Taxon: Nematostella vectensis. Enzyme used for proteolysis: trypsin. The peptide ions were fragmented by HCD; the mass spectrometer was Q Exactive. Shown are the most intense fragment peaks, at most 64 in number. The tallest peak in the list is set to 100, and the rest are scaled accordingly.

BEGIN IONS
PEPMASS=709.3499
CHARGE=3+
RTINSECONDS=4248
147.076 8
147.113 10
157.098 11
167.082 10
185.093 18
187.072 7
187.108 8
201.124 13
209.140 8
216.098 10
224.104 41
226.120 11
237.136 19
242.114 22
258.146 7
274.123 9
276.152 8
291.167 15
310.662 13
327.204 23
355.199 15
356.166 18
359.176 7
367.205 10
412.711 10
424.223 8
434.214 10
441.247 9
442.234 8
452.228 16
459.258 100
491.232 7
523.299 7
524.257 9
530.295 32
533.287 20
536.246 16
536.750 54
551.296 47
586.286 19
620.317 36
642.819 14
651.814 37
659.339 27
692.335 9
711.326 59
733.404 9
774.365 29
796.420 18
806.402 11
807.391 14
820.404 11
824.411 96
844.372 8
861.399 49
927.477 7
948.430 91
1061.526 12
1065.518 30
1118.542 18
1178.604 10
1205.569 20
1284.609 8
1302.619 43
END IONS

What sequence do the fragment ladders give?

Precursor neutral mass is 2125.028 Da (m/z 709.3499, charge state 3+).

From a start of water plus a proton (19.018), the y ions read from the C-terminal end:
y1 147.113: +128.095 = K
y3 291.167: +144.054 = possibly G + S
y5 459.258: +168.091 = possibly A + P
y6 530.295: +71.037 = A
y7 659.339: +129.044 = E
y8 774.365: +115.026 = D
y9 861.399: +87.034 = S
y10 948.430: +87.031 = S
y12 1118.542: +170.112 = possibly A + V, or G + L/I
y13 1205.569: +87.027 = S
y14 1302.619: +97.050 = P
Taking the last y ion from MH+ leaves 823.42 = a gap that this step does not resolve

Start at 1.007 (a proton) and follow the b series from the N-terminus:
b2 237.136: +236.129 = possibly H + V
b4 452.228: +215.092 = possibly N + T, or Q + S
b5 551.296: +99.068 = V
b6 711.326: +160.030 = C(+57.02)
b7 824.411: +113.085 = L/I
b? 1065.518: +241.107 = a gap that this step does not resolve
b? 1178.604: +113.086 = L/I

The complement of y 1118.542 lies 57.02 from b 1065.518: G

Result: [gap 236.129][gap 215.092]VC[Carbamidomethyl]LPSGLSSDEA[gap 168.091][gap 144.054]K, incomplete where a mass is shown. Read L as L or I.

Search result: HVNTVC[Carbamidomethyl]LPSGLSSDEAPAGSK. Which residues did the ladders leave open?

HV weighs 236.127, for the gap of 236.129.
NT weighs 215.091, for the gap of 215.092.
PA weighs 168.090, for the gap of 168.091.
GS weighs 144.053, for the gap of 144.054.
Its calculated mass is 2125.011 Da, and the precursor gives 2125.028.

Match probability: 99%
Peak assignments:
- 459.258: y_5
- 824.411: b_7
- 948.430: y_10
- 711.326: b_6
- 861.399: y_9
- 551.296: b_5
- 1302.619: y_14
- 224.104: int(PSG-H2O)
- 651.814: y_14(2+)
- 530.295: y_6
- 1065.518: b_10
- 774.365: y_8
- 659.339: y_7
- 242.114: int(PSG)
- 533.287: b_5-H2O
- 1205.569: y_13
- 237.136: b_2
- 796.420: a_7
- 356.166: b_6(2+)
- 1118.542: y_12
- 185.093: int(PS)
- 452.228: b_4
- 355.199: int(LPSG)
- 291.167: y_3
- 807.391: b_7-NH3
- 201.124: int(TV)
- 806.402: b_7-H2O
- 226.120: int(PAG)
- 157.098: int(PS-CO)
- 167.082: int(PS-H2O)
- 434.214: b_4-H2O
- 412.711: b_7(2+)
- 1178.604: b_11
- 216.098: int(NT)
- 147.113: y_1
- 524.257: b_10-H2O(2+)
- 274.123: int(C[Carbamidomethyl]L)
- 441.247: y_5-H2O
- 1284.609: y_14-H2O
- 209.140: a_2
- 442.234: y_5-NH3
- 276.152: b_5(2+)
- 844.372: y_9-NH3
- 258.146: int(SGL)
- 523.299: a_5